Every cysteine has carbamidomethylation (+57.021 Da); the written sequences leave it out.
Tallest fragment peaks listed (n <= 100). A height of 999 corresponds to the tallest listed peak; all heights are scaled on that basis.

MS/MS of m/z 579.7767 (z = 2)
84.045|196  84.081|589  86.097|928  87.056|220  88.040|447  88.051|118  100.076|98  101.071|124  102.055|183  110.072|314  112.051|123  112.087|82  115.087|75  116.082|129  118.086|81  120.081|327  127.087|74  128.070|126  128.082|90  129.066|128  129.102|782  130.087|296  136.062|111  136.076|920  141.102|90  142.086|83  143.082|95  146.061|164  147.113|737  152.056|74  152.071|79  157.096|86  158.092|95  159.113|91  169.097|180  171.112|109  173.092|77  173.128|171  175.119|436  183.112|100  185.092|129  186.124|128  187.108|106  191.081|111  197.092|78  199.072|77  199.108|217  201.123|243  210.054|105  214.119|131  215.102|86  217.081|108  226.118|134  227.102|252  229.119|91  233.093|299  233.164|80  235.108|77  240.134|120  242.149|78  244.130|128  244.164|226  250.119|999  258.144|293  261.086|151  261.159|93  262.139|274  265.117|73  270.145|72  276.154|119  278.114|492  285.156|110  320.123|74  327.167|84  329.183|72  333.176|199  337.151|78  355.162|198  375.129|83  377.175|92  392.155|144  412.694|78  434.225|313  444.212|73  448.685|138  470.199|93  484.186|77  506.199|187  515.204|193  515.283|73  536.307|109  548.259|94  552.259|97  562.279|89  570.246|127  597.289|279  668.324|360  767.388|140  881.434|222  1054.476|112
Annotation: y1 +K at 147.113, y2 +D at 262.139, y3 +A at 333.176, y4 +T at 434.225, y5 +Y at 597.289, y6 +A at 668.324, y7 +V at 767.388, y8 +N at 881.434, b2 +NY at 278.114, b3 +N at 392.155, y1-H2O at 129.102, y1-NH3 at 130.087, y2-H2O at 244.130, b2-NH3 at 261.086, b3-NH3 at 375.129, a1 at 87.056, a2 at 250.119, int. NVA at 285.156, Imm-K-NH3 at 84.081, Imm-D at 88.040, Imm-Y at 136.076
Possible identities: {"NYNVAYTADK": "99%"}
Modifications: none
Calculated monoisotopic mass: 1157.5353 Da
Mass error: +3.1 ppm
Intensity explained: 42%
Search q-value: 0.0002
Source protein: Cathepsin B-like cysteine proteinase 4 (cpr-4, P43508)
Position in protein: 217-226
Species: Caenorhabditis elegans

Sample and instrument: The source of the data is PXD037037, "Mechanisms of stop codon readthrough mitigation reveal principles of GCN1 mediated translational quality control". Organisms in this study: Caenorhabditis elegans and Homo sapiens. The proteins underwent trypsin digestion. Data were collected with HCD fragmentation on Q Exactive HF.